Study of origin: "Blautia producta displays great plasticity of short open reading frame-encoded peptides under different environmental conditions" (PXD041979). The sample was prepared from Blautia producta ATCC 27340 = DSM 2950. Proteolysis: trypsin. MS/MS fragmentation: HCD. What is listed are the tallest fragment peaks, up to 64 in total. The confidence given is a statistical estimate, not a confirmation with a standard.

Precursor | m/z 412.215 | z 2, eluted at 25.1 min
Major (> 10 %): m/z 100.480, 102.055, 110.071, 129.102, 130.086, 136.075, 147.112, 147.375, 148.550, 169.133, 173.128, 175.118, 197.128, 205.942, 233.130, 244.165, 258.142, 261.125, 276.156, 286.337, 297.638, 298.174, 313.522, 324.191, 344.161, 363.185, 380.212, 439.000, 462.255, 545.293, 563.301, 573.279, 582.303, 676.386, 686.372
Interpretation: M[Oxidation]LTVSEK
Confidence: 99%
Mods: oxidation on M1
Calculated mass: 822.4157 Da
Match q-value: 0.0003
Protein: Helix-turn-helix transcriptional regulator (GXM18_18640, A0ABX6JGL8)
Location: 2-8
Measured neutral mass: 822.415 Da
Stretches of unproven order: none
Fragment ions: 102.06 immonium E | 129.10 y1-H2O | 130.09 y1-NH3 | 147.11 y1 | 197.13 b2-CH4SO | 233.13 a2 | 258.14 y2-H2O | 261.13 b2 | 276.16 y2 | 298.17 b3-CH4SO | 344.16 b3-H2O | 363.19 y3 | 380.21 precursor-CH4SO^2 | 462.26 y4 | 545.29 y5-H2O | 563.30 y5 | 676.39 y6